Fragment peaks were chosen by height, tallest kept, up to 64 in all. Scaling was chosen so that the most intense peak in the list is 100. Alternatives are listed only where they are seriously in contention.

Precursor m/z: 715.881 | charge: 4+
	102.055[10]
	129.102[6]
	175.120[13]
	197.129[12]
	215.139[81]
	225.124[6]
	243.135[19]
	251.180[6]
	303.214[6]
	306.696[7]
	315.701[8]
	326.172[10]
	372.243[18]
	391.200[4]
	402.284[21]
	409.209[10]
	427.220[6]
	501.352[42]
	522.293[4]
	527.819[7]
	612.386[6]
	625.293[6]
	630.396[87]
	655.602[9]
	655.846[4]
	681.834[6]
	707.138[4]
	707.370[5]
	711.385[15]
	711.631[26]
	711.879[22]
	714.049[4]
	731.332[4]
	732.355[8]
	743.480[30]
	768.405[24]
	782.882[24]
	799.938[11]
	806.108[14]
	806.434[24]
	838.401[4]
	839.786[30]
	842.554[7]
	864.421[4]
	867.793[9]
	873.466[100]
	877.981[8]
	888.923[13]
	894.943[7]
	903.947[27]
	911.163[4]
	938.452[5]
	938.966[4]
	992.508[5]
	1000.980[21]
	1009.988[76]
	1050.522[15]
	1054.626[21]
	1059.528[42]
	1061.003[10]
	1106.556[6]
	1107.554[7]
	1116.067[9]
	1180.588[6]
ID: EITTIYRNDGVAMRADPDVIEVVKR
Posterior probability: 0.99
PTMs: none; Chemical formula: C123H206N36O40S; Matched intensity: 83%; Cleavages seen: 17 of 24; Protein's organism: Methanococcus maripaludis; Order not shown by the fragments: N8-D9, G10-V11, A12-D16, P17-D18
Peak labels: 175.120 = y1, 303.214 = y2, 402.284 = y3, 501.352 = y4, 251.180 = y4++, 630.396 = y5, 315.701 = y5++, 743.480 = y6, 372.243 = y6++, 842.554 = y7, 1054.626 = y9, 527.819 = y9++, 799.938 = y14++, 877.981 = y16++, 992.508 = y18++, 714.049 = y19+++, 768.405 = y20+++, 806.108 = y21+++, 839.786 = y22+++, 873.466 = y23+++, 911.163 = y24+++, 243.135 = b2, 1106.556 = b9, 903.947 = b16++, 1009.988 = b18++, 1059.528 = b19++, 1116.067 = b20++, 1180.588 = b21++, 612.386 = y5-H2O, 306.696 = y5-H2O++, 225.124 = b2-H2O, 326.172 = b3-H2O, 427.220 = b4-H2O, 894.943 = b16-H2O++, 1000.980 = b18-H2O++, 1050.522 = b19-H2O++, 1107.554 = b20-NH3++, 102.055 = a1, 215.139 = a2, 711.385 = precursor-H2O++++, 711.631 = precursor-NH3++++, 711.879 = precursor-NH3++++ isotope

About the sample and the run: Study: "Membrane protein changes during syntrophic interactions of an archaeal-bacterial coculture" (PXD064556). The study's record names Nitratidesulfovibrio vulgaris str. Hildenborough and Methanococcus maripaludis S2. The proteins were cleaved with trypsin. Instrument used: Orbitrap Exploris 480. Fragmentation used: HCD.